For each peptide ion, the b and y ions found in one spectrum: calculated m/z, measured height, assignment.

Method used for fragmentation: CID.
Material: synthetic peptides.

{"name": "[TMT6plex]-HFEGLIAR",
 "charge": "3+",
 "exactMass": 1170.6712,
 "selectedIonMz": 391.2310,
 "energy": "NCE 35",
 "msms": [[175.119, 50, "y1"], [180.124, 20, "y3++"], [184.118, 20, "b1++"], [236.666, 10, "y4++"], [246.156, 210, "y2"], [257.652, 130, "b2++"], [265.176, 20, "y5++"], [322.174, 779, "b3++"], [350.684, 430, "b4++"], [359.240, 529, "y3"], [367.229, 729, "b1"], [403.232, 100, "y7++"], [407.226, 140, "b5++"], [463.768, 60, "b6++"], [472.324, 100, "y4"], [499.287, 20, "b7++"], [514.298, 150, "b2"], [529.346, 999, "y5"], [643.340, 60, "b3"], [658.388, 150, "y6"], [700.362, 120, "b4"], [805.457, 10, "y7"], [813.446, 30, "b5"]]}

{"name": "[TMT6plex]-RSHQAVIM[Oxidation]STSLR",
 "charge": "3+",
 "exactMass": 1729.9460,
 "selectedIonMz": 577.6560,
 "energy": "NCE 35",
 "msms": [[405.233, 500, "b5++"], [454.767, 999, "b6++"], [497.273, 500, "y9++"], [511.309, 999, "b7++"], [563.315, 999, "y5"], [778.924, 999, "b12++"]]}

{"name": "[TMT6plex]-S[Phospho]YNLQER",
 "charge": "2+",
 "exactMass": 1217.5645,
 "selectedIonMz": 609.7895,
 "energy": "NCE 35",
 "msms": [[175.119, 140, "y1"], [304.162, 120, "y2"], [397.169, 470, "b1"], [432.220, 430, "y3"], [545.304, 450, "y4"], [659.347, 230, "y5"], [674.275, 350, "b3"], [787.359, 480, "b4"], [822.410, 999, "y6"], [915.417, 340, "b5"], [1044.460, 410, "b6"]]}

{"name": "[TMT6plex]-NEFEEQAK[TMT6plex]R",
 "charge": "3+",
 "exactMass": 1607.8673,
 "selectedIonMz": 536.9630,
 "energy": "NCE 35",
 "msms": [[175.119, 126, "y1"], [302.211, 38, "y3++"], [344.213, 89, "b1"], [366.240, 809, "y4++"], [430.761, 999, "y5++"], [473.256, 392, "b2"], [495.283, 89, "y6++"], [532.377, 13, "y2"], [568.817, 316, "y7++"], [603.414, 63, "y3"], [620.324, 240, "b3"], [633.338, 139, "y8++"], [717.885, 582, "b8++"], [731.473, 25, "y4"], [749.367, 569, "b4"], [860.515, 13, "y5"], [878.409, 329, "b5"], [1006.468, 25, "b6"], [1077.505, 25, "b7"]]}

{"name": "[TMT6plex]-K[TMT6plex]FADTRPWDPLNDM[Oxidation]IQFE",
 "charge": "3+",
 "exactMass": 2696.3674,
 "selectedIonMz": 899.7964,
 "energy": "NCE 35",
 "msms": [[295.129, 30, "y2"], [423.187, 20, "y3"], [460.784, 260, "b4++"], [536.271, 10, "y4"], [587.428, 30, "b1"], [589.358, 60, "b6++"], [683.307, 20, "y5"], [730.924, 50, "b8++"], [734.497, 30, "b2"], [788.438, 999, "b9++"], [798.334, 20, "y6"], [836.964, 30, "b10++"], [838.891, 40, "y13++"], [920.561, 170, "b4"], [950.528, 50, "b12++"], [1008.041, 170, "b13++"], [1081.559, 150, "b14++"], [1122.514, 170, "y9"], [1138.101, 300, "b15++"], [1202.130, 320, "b16++"], [1275.664, 20, "b17++"], [1575.868, 40, "b9"], [1777.821, 20, "y14"]]}

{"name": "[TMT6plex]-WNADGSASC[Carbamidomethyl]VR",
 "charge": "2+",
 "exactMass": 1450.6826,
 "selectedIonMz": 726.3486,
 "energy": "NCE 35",
 "msms": [[274.187, 10, "y2"], [416.250, 130, "b1"], [434.218, 20, "y3"], [521.250, 30, "y4"], [530.292, 130, "b2"], [592.287, 30, "y5"], [601.330, 90, "b3"], [679.319, 20, "y6"], [716.357, 689, "b4"], [736.341, 999, "y7"], [773.378, 40, "b5"], [851.368, 110, "y8"], [860.410, 70, "b6"], [922.405, 110, "y9"], [931.447, 90, "b7"], [1018.479, 70, "b8"], [1036.448, 250, "y10"], [1178.510, 60, "b9"], [1277.578, 80, "b10"]]}

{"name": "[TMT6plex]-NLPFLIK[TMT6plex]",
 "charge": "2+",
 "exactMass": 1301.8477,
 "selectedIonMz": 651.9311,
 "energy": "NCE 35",
 "msms": [[344.213, 390, "b1"], [375.260, 10, "y4++"], [376.276, 220, "y1"], [457.297, 480, "b2"], [489.360, 140, "y2"], [554.350, 20, "b3"], [602.444, 90, "y3"], [701.418, 60, "b4"], [749.512, 50, "y4"], [814.502, 120, "b5"], [846.565, 999, "y5"], [927.586, 130, "b6"], [959.649, 120, "y6"]]}